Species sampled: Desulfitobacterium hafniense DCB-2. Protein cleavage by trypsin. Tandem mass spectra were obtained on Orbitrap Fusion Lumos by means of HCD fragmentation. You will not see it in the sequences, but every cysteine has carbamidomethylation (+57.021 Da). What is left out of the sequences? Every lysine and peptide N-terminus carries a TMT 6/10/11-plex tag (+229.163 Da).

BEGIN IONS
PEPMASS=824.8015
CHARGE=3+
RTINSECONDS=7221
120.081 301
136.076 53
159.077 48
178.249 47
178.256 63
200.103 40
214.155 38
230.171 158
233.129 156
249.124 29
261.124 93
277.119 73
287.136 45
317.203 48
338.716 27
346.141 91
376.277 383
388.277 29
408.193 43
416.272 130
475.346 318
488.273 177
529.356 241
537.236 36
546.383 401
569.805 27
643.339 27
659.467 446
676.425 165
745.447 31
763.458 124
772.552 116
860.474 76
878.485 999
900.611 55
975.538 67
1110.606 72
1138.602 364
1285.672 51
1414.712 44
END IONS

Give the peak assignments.
376.28  y1+
475.35  y2+
546.38  y3+
659.47  y4+
772.55  y5+
900.61  y6+
317.20  b1+
416.27  b2+
529.36  b3+
676.43  b4+
763.46  b5+
878.49  b6+
975.54  b7+
1138.60  b8+
1285.67  b9+
1414.71  b10+
745.45  b5-H2O+
860.47  b6-H2O+
388.28  a2+
1110.61  a8+
159.08  int SA
200.10  int AQ
233.13  int PY-CO
249.12  int FE-CO
261.12  int PY
277.12  int FE
287.14  int SAQ
408.19  int PYF
537.24  int PYFE
120.08  imm F
136.08  imm Y
230.17  cleaved tag

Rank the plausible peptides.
{"SVLFSDPYFESAQIIAVK": "99%"}

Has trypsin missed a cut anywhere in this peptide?
None were missed.